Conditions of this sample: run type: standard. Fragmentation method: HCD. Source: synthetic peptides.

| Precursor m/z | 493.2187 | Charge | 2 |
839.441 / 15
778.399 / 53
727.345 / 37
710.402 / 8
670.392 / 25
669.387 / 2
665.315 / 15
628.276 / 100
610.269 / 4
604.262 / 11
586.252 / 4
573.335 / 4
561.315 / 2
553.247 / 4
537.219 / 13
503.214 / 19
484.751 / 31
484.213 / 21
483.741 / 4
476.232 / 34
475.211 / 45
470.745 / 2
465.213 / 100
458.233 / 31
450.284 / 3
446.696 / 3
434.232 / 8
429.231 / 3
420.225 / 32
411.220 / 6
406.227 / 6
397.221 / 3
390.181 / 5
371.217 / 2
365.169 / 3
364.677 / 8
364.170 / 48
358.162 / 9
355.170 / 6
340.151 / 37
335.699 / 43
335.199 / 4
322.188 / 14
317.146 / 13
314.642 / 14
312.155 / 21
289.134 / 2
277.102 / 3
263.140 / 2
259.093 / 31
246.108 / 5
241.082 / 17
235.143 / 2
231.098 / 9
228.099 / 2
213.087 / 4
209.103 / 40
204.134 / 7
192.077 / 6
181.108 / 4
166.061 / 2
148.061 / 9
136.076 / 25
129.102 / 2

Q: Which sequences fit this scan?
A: EEVYTC[+57.0215]KG
Assignment confidence: near certain

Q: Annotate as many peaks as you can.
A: 136.08 is immonium Y; 204.13 is y2; 231.10 is a2; 235.14 is internal VY-CO; 241.08 is b2-H2O; 259.09 is b2; 263.14 is internal VY; 289.13 is internal C[+57.0215]K; 314.64 is y5 2+; 340.15 is b3-H2O; 355.17 is y6-H2O 2+; 358.16 is b3; 390.18 is internal TC[+57.0215]K; 446.70 is b7-H2O 2+; 465.21 is y4; 484.21 is prec-H2O 2+; 503.21 is b4-H2O; 553.25 is internal YTC[+57.0215]K; 604.26 is b5-H2O; 610.27 is y5-H2O; 628.28 is y5; 727.35 is y6

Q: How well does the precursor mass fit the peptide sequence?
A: +0.6 ppm, based on a calculated m/z of 493.2184.